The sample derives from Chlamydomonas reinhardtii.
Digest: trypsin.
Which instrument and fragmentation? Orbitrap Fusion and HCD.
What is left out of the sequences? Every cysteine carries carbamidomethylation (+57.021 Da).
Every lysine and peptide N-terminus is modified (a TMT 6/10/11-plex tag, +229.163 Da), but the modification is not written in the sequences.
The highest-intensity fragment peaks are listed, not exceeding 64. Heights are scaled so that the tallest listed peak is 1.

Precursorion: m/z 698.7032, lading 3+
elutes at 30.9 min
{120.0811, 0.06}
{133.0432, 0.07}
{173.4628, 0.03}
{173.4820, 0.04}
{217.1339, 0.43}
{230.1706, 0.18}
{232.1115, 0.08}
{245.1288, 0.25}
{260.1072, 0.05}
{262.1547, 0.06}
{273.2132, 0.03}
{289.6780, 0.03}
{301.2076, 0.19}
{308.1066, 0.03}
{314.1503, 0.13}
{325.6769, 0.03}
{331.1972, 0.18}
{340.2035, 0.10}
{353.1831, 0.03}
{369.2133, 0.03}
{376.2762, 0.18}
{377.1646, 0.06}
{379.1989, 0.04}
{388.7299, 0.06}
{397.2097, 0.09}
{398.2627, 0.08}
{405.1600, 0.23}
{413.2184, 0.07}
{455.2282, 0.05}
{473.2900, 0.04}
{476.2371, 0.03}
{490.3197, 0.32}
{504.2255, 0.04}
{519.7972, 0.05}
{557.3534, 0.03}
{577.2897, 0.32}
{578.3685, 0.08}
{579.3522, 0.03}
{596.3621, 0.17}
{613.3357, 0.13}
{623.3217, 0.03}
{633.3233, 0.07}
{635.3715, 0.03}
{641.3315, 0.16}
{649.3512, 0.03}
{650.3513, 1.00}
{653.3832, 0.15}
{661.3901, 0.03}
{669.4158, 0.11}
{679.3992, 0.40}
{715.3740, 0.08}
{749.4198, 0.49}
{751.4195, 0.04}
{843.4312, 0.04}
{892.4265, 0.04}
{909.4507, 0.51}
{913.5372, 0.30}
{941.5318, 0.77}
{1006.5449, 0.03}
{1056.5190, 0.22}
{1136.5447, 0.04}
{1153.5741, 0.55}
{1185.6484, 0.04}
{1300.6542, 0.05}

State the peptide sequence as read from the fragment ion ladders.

The precursor, m/z 698.7032 with charge state 3+, has neutral mass 2093.088 Da.

The y-ion series, read from the C-terminus, with a start of 19.018 (water plus a proton):
y1 376.2762: +357.2584 = K(+229.16)
y2 490.3197: +114.0435 = N
y3 650.3513: +160.0316 = C(+57.02)
y4 749.4198: +99.0685 = V
y5 909.4507: +160.0309 = C(+57.02)
y6 1056.5190: +147.0683 = F
y7 1153.5741: +97.0551 = P
MH+ minus the last y ion: 940.52 = a gap of unknown composition

b ions, from the N-terminus, starting at a proton (1.007):
b1 301.2076: +300.2003 = A with the terminal +229.16
b2 398.2627: +97.0551 = P
b4 596.3621: +198.0994 = perhaps P + T (order unknown)
b ion 941.5318: +345.1697 = a gap of unknown composition
b ion 1185.6484: +244.1166 = perhaps F + P, or L/I + M (order unknown)

What the steps support is AP<gap 198.0994><gap 345.1697>PFCVCNK; they leave the rest open.

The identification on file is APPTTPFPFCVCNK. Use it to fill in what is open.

198.0994: PT, 198.100 by calculation
345.1697: TPF, 345.169 by calculation
The whole peptide comes to 2093.084 Da, against 2093.088 measured.

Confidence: very strong, 99%
Peak labels:
mz,ion
120.0811,Imm-F
133.0432,Imm-C(cam)
217.1339,internal PF-CO
230.1706,cleaved tag
232.1115,internal CV-CO
245.1288,internal PF
260.1072,internal CV
273.2132,a1
301.2076,b1
308.1066,internal FC
325.6769,y3++
376.2762,y1
397.2097,internal PPTT
398.2627,b2
405.1600,internal PFC
455.2282,y5++
473.2900,y2-NH3
490.3197,y2
504.2255,internal PFCV
577.2897,y7++
596.3621,b4
633.3233,y3-NH3
641.3315,internal PPTTPF
650.3513,y3
679.3992,b5-H2O
749.4198,y4
892.4265,y5-NH3
909.4507,y5
913.5372,a7
941.5318,b7
1056.5190,y6
1136.5447,y7-NH3
1153.5741,y7
1185.6484,b9